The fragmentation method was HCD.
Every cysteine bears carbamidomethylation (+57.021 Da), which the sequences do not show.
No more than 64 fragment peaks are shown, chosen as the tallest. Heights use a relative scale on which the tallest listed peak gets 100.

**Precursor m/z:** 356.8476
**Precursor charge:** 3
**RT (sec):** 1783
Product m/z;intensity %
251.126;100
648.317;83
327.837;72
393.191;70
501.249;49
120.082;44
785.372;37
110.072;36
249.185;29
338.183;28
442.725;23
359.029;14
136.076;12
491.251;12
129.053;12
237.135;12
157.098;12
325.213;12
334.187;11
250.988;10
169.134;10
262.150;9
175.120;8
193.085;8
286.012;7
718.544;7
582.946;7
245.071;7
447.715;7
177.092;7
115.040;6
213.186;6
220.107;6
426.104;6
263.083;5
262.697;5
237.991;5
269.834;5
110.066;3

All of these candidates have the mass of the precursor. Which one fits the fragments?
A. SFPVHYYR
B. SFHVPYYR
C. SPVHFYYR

C, that is, SPVHFYYR.

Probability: 99%
Marked peaks: y3++ 251.126, y4+ 648.317, y7+++ 327.837, y5++ 393.191, y3+ 501.249, Imm-F 120.082, y5+ 785.372, Imm-H 110.072, y2+ 338.183, y6++ 442.725, Imm-Y 136.076, y7++ 491.251, internal-VH 237.135, a2+ 157.098, internal-PVH 334.187, y1+ 175.120, b7++ 447.715